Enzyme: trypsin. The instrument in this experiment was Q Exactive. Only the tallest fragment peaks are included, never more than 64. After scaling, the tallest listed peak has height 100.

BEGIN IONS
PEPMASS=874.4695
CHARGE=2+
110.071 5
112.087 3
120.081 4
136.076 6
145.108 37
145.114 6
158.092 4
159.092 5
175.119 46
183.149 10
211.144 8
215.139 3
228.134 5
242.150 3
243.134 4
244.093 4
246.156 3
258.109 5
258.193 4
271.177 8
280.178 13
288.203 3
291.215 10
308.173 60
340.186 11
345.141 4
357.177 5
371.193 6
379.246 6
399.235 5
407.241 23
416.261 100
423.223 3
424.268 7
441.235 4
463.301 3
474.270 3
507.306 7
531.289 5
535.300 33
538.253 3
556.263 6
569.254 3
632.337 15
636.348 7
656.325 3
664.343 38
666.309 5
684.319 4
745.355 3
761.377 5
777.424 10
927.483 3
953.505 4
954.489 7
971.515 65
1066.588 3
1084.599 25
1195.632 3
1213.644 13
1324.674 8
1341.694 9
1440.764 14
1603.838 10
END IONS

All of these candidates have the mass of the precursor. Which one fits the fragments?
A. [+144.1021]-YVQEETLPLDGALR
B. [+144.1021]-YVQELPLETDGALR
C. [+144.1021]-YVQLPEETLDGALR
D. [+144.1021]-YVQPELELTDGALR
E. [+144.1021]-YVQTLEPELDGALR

Option B: [+144.1021]-YVQELPLETDGALR. Matched b and y ions per candidate: 12 for A, 16 for B, 10 for C, 11 for D and 11 for E.

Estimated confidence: near certain
Interpreted peaks: 175.119 y1, 288.203 y2, 416.261 y4, 531.289 y5, 632.337 y6, 761.377 y7, 971.515 y9, 1084.599 y10, 1213.644 y11, 1341.694 y12, 1440.764 y13, 308.173 b1, 407.241 b2, 535.300 b3, 664.343 b4, 777.424 b5, 158.092 y1-17, 271.177 y2-17, 399.235 y4-17, 953.505 y9-18, 954.489 y9-17, 1066.588 y10-18, 1195.632 y11-18, 1324.674 y12-17, 280.178 a1, 379.246 a2, 507.306 a3, 636.348 a4, 183.149 int LP-28, 211.144 int LP, 215.139 int EL-28, 228.134 int VQ, 242.150 int GAL, 243.134 int EL, 244.093 int DGA, 258.109 int QE, 340.186 int ELP, 345.141 int TDGA, 357.177 int VQE, 371.193 int QEL, 441.235 int PLET, 556.263 int PLETD, 112.087 immonium R-17, 136.076 immonium Y, 145.108 tag ion